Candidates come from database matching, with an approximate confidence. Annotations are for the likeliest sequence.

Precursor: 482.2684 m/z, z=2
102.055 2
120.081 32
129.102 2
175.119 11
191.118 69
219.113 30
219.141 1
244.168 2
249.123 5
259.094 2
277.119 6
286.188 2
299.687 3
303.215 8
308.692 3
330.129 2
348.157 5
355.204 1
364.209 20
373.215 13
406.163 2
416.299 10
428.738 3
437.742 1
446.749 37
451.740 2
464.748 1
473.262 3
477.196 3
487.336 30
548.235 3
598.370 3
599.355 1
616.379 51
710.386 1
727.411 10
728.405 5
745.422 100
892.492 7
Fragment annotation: 102.055 immonium E, 120.081 immonium F, 175.119 y1, 191.118 a2, 219.113 b2, 249.123 int(FE-CO), 259.094 int(EE), 277.119 int(FE), 286.188 y2-NH3, 299.687 y5-H2O^2, 303.215 y2, 308.692 y5^2, 330.129 int(EEA), 348.157 b3, 364.209 y6-H2O^2, 373.215 y6^2, 406.163 int(FEE), 416.299 y3, 437.742 y7-H2O^2, 446.749 y7^2, 473.262 precursor-H2O^2, 477.196 b4, 487.336 y4, 548.235 b5, 598.370 y5-H2O, 599.355 y5-NH3, 616.379 y5, 727.411 y6-H2O, 745.422 y6, 892.492 y7
Peptide candidates:
* AFEEAIKR - 0.99
Mods: none | Calculated mass: 962.5185 Da | Mass error: +3.9 ppm | Bonds covered: 7 of 7 | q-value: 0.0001 | Source protein: Large ribosomal subunit protein eL40 (rpl40e, P62026) | Precursor neutral mass: 962.522 Da | Stretches of unproven order: none

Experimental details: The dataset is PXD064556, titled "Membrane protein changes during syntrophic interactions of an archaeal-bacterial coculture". Organisms in this study: Nitratidesulfovibrio vulgaris str. Hildenborough and Methanococcus maripaludis S2. The sample: treatment: monoculture; material: whole cells; medium: CCMA medium, anaerobic, 37 °C; time: stationary phase. Protease: trypsin. Fragmentation was carried out by HCD, with Orbitrap Exploris 480 as the instrument.